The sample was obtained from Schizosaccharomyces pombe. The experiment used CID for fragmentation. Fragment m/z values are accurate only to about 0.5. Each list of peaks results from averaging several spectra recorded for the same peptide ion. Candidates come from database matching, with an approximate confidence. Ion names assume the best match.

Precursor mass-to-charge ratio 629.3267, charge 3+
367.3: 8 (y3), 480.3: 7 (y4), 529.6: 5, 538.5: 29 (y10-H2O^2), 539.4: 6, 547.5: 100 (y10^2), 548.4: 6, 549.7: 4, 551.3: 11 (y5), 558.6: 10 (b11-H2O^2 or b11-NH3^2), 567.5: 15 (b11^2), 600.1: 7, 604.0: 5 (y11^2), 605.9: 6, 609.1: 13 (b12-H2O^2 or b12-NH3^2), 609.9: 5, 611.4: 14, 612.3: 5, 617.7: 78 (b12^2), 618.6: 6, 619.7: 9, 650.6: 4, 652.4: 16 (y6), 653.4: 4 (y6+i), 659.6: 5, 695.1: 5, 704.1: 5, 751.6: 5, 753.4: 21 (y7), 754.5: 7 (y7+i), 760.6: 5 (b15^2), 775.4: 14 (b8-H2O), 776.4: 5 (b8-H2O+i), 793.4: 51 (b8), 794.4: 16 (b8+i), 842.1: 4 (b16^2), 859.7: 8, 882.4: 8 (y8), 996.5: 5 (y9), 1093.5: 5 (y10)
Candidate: APTVHSSLPNETTAIYGK (very high)
Mods: none
Calculated monoisotopic mass: 1884.9581 Da
Protein match: Nascent polypeptide-associated complex subunit beta (btf3, Q92371)
Location: 73-90